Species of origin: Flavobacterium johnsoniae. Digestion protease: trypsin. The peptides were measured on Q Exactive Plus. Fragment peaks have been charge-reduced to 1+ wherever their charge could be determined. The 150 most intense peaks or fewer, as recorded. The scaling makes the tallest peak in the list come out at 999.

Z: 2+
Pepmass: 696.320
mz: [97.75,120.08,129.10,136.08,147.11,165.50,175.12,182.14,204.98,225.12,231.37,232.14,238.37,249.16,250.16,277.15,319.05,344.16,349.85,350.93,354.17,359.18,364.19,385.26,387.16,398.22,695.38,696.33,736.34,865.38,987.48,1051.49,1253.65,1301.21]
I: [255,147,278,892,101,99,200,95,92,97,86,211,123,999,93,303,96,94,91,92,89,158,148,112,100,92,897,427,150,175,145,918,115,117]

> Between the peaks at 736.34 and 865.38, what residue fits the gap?
Between the peaks lies a gap of 129.04, matching glutamate (E), for which the residue mass is 129.04.

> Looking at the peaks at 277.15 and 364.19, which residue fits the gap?
The gap equals 87.04 and corresponds to serine (S), which has a residue mass of 87.03.

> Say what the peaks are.
175.12: y1 +R | 385.26: y3 +PI | 736.34: y6 +GM(ox)M(ox) | 865.38: y7 +E | 277.15: b2 +YI | 364.19: b3 +S | 1051.49: y9-64 | 249.16: a2 | 136.08: imm(Y) | 250.16: a2 13C

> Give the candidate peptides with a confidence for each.
* YISYEGM(ox)M(ox)PIR (prob. 99%)

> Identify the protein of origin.
Cytochrome c-type biogenesis protein CcsB (SAMN05444388_11031, A0A1M5SLW5), residues 98 to 108 (other genes whose proteins hold it: 1).

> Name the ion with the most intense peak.
That's a2 at m/z 249.16, in other words the first 2 residues (YI), charge 1+, minus CO.

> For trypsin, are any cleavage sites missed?
Zero.